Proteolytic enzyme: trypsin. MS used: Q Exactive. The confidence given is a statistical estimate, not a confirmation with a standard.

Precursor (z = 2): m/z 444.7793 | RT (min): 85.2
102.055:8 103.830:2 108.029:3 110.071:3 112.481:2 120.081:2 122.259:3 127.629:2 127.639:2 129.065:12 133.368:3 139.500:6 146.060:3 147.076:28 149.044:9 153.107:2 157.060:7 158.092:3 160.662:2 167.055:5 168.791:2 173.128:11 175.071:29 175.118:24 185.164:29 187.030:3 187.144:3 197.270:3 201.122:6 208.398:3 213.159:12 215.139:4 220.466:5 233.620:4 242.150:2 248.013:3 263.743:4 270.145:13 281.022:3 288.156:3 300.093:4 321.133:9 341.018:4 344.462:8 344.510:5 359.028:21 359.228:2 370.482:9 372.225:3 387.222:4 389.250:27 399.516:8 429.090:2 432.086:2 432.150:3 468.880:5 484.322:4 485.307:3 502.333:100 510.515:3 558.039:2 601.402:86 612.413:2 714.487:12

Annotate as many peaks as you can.
175.118 y1, 389.250 y3, 502.333 y4, 601.402 y5, 714.487 y6, 175.071 b2, 288.156 b3, 387.222 b4, 158.092 y1-NH3, 372.225 y3-NH3, 484.322 y4-H2O, 485.307 y4-NH3, 157.060 b2-H2O, 270.145 b3-H2O, 147.076 a2, 359.228 a4, 173.128 int SL-CO, 185.164 int LV-CO, 187.144 int LT-CO, 201.122 int SL, 213.159 int LV, 215.139 int LT

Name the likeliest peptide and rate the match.
SSLVLTLR
Confidence: 0.99
Runners-up: n/a

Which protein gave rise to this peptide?
Glycerol-3-phosphate acyltransferase (plsB, P58130, Escherichia coli), residues 757 to 764.